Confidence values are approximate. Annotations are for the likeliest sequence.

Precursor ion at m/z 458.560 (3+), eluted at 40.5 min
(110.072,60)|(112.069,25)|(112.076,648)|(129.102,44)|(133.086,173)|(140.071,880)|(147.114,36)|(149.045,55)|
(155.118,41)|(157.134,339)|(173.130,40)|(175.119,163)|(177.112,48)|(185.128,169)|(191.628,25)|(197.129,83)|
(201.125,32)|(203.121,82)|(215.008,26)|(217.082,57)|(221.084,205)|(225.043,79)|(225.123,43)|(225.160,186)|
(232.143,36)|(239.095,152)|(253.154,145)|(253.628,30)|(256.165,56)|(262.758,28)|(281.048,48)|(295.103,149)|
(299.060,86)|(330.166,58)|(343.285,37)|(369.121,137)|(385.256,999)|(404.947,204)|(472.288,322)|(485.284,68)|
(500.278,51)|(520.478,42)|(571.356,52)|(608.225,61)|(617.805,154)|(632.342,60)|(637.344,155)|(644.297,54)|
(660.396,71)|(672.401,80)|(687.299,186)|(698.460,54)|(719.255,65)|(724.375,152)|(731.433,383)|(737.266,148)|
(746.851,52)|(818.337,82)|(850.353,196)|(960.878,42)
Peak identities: 175.119: y1 +R, 385.256: y3 +PL, 500.278: y4 +D, 637.344: y5 +H, 724.375: y6 +S, 617.805: y10^2+, 140.071: b1 +(+42.01)-P, 253.154: b2 +I, 112.076: a1, 225.160: a2, 110.072: immonium H
Best hit: (+42.01)-PIEMHSHDPLR
Confidence in the match: secure
Alternative assignments: n/a
Calculated monoisotopic mass: 1372.6558 Da
Intensity explained: 44%
Source protein: Conserved oligomeric Golgi complex subunit 6 (COG6, Q9Y2V7)
Measured neutral mass: 1372.658 Da

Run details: Source organism: Homo sapiens. Digested with trypsin. Ion dissociation was performed by HCD.